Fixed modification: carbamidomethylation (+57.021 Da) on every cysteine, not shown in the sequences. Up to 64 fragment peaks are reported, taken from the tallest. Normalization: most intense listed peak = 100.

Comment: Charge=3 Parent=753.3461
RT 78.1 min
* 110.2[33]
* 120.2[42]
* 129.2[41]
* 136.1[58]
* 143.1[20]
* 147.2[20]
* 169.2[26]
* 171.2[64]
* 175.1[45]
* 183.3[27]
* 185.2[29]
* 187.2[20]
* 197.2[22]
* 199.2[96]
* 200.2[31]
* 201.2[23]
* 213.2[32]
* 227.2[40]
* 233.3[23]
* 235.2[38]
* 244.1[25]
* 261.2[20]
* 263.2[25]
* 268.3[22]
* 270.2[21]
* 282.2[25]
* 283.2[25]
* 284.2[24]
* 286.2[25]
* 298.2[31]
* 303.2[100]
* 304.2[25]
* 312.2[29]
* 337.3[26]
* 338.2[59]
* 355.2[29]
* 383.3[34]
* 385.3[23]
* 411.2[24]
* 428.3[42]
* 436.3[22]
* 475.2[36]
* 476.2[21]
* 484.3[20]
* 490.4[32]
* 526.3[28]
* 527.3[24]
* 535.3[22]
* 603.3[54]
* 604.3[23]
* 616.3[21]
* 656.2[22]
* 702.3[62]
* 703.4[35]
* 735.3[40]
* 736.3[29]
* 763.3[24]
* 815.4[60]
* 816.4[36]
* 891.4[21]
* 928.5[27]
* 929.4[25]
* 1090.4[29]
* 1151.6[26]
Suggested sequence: [+26.0157]-IGACVEGGPDSVAQQFYDYR
Confidence: high, 90%
Theoretical neutral mass: 2257.0110 Da; Error: +2.4 ppm; Explained intensity: 26%; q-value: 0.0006; Precursor neutral mass: 2257.016 Da
Labelled peaks:
* 110.2[33] <?>
* 120.2[42] <Imm-F>
* 129.2[41] <?>
* 136.1[58] <Imm-Y>
* 143.1[20] <?>
* 147.2[20] <?>
* 169.2[26] <a2>
* 171.2[64] <?>
* 175.1[45] <y1>
* 183.3[27] <?>
* 185.2[29] <?>
* 187.2[20] <?>
* 197.2[22] <b2>
* 199.2[96] <?>
* 200.2[31] <?>
* 201.2[23] <?>
* 213.2[32] <?>
* 227.2[40] <y3++>
* 233.3[23] <?>
* 235.2[38] <?>
* 244.1[25] <?>
* 261.2[20] <?>
* 263.2[25] <?>
* 268.3[22] <b3>
* 270.2[21] <?>
* 282.2[25] <?>
* 283.2[25] <?>
* 284.2[24] <?>
* 286.2[25] <?>
* 298.2[31] <?>
* 303.2[100] <?>
* 304.2[25] <?>
* 312.2[29] <?>
* 337.3[26] <?>
* 338.2[59] <y2>
* 355.2[29] <?>
* 383.3[34] <?>
* 385.3[23] <?>
* 411.2[24] <?>
* 428.3[42] <b4>
* 436.3[22] <y3-NH3>
* 475.2[36] <?>
* 476.2[21] <?>
* 484.3[20] <?>
* 490.4[32] <?>
* 526.3[28] <b11-H2O++>
* 527.3[24] <?>
* 535.3[22] <b11++>
* 603.3[54] <?>
* 604.3[23] <?>
* 616.3[21] <y4>
* 656.2[22] <b6>
* 702.3[62] <?>
* 703.4[35] <?>
* 735.3[40] <?>
* 736.3[29] <?>
* 763.3[24] <y5>
* 815.4[60] <?>
* 816.4[36] <?>
* 891.4[21] <y6>
* 928.5[27] <?>
* 929.4[25] <?>
* 1090.4[29] <y8>
* 1151.6[26] <?>

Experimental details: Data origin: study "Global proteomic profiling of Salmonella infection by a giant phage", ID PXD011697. The sample material stems from Salmonella phage SPN3US. Experimental condition: material: cells; medium: M9CA medium with glucose. The digest was prepared with trypsin. For these measurements the instrument was Orbitrap Fusion Lumos. Expect fragment mass errors of up to 0.5 m/z.